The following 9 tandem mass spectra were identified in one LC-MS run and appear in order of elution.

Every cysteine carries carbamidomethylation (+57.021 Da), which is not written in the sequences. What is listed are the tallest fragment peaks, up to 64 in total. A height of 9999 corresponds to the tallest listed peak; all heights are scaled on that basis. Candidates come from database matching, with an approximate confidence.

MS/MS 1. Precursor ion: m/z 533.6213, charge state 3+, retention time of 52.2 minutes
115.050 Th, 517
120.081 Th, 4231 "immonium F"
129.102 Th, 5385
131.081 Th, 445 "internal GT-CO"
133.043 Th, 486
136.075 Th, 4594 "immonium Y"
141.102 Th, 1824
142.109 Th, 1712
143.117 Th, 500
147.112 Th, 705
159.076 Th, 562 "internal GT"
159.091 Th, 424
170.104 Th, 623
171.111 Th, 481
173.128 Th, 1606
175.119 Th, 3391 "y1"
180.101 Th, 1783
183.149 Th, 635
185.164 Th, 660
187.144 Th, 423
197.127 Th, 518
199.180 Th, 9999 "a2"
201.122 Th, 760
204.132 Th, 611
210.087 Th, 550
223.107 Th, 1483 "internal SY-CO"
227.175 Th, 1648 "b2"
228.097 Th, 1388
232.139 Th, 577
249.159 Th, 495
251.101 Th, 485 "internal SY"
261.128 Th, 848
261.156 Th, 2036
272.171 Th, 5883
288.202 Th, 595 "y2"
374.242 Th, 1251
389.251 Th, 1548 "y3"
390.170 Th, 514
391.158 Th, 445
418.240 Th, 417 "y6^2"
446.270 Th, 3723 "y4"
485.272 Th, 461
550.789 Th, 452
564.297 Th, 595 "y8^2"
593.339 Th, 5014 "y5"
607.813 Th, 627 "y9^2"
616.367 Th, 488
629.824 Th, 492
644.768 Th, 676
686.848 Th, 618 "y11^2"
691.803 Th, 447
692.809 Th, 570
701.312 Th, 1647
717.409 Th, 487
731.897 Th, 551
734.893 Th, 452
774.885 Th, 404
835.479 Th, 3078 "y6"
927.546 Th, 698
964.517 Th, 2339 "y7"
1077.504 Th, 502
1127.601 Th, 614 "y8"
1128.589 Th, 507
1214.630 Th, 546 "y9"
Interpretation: LIGTSYEK(gg)FGTIR (0.99)
Intensity explained: 52%
Cleavages seen: 10 of 12
Protein: TBC1 domain family member 9 (Tbc1d9, Q3UYK3)
Position in protein: 773-785
Species: Mus musculus

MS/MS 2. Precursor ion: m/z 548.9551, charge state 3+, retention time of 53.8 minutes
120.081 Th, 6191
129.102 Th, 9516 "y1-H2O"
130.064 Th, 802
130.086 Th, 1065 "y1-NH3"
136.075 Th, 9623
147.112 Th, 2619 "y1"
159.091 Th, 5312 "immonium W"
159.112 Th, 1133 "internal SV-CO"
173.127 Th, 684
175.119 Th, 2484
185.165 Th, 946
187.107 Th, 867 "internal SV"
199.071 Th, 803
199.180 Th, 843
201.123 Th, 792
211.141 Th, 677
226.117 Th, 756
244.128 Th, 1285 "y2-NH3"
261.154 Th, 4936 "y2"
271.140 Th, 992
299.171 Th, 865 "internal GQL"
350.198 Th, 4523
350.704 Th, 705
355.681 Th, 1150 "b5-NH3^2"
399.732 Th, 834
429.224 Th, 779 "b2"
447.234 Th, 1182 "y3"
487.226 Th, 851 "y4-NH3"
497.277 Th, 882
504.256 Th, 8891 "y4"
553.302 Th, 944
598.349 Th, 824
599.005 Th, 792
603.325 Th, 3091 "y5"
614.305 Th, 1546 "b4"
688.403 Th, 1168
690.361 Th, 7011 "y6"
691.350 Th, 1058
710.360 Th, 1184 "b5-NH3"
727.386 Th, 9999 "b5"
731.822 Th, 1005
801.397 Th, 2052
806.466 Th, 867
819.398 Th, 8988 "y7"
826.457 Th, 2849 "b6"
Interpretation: WK(gg)GQLVESVGWNK (0.99)
Intensity explained: 65%
Cleavages seen: 10 of 12
Protein: Vacuolar protein sorting-associated protein 18 homolog (Vps18, Q8R307)
Position in protein: 137-149
Species: Mus musculus

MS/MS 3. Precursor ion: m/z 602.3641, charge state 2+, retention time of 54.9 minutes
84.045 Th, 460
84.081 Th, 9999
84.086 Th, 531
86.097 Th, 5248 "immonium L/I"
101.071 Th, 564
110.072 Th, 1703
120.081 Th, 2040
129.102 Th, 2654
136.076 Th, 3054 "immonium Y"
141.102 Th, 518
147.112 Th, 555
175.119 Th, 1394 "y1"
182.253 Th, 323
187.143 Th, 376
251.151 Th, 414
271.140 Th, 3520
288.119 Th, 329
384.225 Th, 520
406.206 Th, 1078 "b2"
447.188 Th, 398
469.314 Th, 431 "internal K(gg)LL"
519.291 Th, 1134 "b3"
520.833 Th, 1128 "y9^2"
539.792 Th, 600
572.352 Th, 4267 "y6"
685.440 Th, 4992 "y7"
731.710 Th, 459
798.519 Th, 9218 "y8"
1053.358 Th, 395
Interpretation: YK(gg)LLGGLAVR (0.99)
Intensity explained: 55%
Cleavages seen: 5 of 9
Protein: Small ribosomal subunit protein uS3 (Rps3, P62908)
Position in protein: 107-116
Species: Mus musculus

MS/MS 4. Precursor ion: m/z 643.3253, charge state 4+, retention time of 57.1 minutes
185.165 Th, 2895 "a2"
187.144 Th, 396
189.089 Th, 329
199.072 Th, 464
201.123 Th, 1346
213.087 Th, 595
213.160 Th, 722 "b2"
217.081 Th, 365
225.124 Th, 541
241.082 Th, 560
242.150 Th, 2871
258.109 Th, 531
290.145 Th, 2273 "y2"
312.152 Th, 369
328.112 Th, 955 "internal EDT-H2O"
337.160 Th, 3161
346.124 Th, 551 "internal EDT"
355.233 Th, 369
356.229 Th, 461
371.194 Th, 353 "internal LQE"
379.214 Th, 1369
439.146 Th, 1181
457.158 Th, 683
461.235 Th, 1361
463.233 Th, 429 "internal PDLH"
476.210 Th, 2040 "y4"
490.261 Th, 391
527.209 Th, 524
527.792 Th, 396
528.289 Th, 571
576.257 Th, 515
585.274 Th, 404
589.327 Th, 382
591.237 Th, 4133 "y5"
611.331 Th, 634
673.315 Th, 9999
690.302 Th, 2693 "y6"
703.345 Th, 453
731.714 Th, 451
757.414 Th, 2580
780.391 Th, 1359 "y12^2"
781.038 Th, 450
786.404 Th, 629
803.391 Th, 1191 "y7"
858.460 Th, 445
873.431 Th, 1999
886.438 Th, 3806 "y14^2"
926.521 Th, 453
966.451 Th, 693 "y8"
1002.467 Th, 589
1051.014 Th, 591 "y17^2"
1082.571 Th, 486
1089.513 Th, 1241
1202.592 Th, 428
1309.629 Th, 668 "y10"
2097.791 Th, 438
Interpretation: VLQEDTLPDLHTK(gg)YIVDADDR (0.99)
Intensity explained: 38%
Cleavages seen: 11 of 20
Protein: Basigin (Bsg, P18572)
Position in protein: 177-197
Species: Mus musculus

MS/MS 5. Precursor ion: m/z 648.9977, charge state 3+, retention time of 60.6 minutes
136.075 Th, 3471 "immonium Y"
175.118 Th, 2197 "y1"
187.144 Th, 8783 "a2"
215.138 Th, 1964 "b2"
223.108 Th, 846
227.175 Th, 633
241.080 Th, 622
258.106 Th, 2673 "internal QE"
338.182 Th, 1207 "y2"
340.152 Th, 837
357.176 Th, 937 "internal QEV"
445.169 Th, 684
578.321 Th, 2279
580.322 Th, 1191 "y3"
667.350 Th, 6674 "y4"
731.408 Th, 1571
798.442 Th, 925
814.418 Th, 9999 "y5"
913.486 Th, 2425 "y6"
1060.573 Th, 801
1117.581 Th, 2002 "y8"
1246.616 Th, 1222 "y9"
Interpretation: TLQEVQEGFVFSK(gg)YR (0.99)
Intensity explained: 83%
Cleavages seen: 9 of 14
Protein: Lysosomal-trafficking regulator (Lyst, P97412)
Position in protein: 381-395
Species: Mus musculus

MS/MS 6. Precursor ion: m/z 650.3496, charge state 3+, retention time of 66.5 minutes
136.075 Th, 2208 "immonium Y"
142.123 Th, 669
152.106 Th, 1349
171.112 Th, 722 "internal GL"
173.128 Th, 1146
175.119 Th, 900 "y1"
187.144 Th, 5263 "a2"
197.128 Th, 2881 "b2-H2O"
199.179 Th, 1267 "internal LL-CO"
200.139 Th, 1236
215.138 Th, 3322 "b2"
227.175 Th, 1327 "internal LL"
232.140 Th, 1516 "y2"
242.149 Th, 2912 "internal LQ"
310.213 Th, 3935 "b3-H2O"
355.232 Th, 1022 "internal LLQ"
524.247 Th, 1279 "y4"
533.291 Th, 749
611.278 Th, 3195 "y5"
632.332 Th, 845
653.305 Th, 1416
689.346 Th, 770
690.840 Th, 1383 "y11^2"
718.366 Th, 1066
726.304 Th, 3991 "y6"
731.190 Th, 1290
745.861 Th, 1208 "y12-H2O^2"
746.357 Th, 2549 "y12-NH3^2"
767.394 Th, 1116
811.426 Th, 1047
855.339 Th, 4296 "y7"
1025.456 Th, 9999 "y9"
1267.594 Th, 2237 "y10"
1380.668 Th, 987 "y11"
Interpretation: LTLLQLK(gg)GLEDSYEGR (0.99)
Intensity explained: 82%
Cleavages seen: 10 of 15
Protein: Putative phospholipase B-like 2 (Plbd2, Q3TCN2)
Position in protein: 189-204
Species: Mus musculus

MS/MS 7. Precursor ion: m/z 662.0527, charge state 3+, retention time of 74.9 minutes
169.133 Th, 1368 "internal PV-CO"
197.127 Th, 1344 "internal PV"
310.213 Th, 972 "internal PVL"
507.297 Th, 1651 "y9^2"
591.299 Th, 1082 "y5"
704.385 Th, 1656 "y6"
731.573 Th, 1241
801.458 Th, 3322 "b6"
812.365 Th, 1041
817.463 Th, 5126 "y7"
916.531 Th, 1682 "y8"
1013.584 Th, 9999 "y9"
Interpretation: FLK(gg)GLQVAPVLLSDELK (0.90)
Intensity explained: 93%
Cleavages seen: 6 of 16
Protein: Diphosphomevalonate decarboxylase (Mvd, Q99JF5)
Position in protein: 340-356
Species: Mus musculus

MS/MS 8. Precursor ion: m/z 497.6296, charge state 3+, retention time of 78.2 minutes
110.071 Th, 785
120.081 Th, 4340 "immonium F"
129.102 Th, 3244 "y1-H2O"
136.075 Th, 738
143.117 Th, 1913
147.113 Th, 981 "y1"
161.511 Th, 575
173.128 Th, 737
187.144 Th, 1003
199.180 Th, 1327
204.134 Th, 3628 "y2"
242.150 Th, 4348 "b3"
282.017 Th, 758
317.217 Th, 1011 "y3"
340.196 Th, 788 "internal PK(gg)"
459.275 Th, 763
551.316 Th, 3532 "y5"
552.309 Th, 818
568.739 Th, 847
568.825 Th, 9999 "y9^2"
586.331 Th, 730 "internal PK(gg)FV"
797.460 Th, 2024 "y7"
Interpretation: AGLIPK(gg)FVSFLGK (0.99)
Intensity explained: 77%
Cleavages seen: 7 of 12
Protein: Importin subunit alpha-1 (Kpna2, P52293)
Position in protein: 118-130
Species: Mus musculus

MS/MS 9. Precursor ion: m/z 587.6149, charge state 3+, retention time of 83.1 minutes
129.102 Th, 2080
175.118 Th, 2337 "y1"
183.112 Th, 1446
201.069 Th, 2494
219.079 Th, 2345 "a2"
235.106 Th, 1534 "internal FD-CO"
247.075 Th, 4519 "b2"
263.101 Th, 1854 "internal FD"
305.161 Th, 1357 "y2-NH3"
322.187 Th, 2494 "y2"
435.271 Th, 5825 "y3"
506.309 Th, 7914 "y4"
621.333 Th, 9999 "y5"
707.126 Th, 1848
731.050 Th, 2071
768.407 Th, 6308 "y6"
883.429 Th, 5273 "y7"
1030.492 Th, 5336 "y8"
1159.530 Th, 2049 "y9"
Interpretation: MDLK(gg)EFDFDALFR (0.99)
Intensity explained: 86%
Cleavages seen: 10 of 12
Protein: Cyclic AMP-dependent transcription factor ATF-4 (Atf4, Q06507)
Position in protein: 88-100
Species: Mus musculus

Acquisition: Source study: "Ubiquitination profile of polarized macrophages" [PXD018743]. Organism(s): Mus musculus. Sample details: material: macrophages; treatment: vehicle (PBS); extract: K-ε-GG ubiquitin remnant peptide enrichment. Peptides were generated by digestion with trypsin. Fragment spectra were generated by HCD and measured on Q Exactive.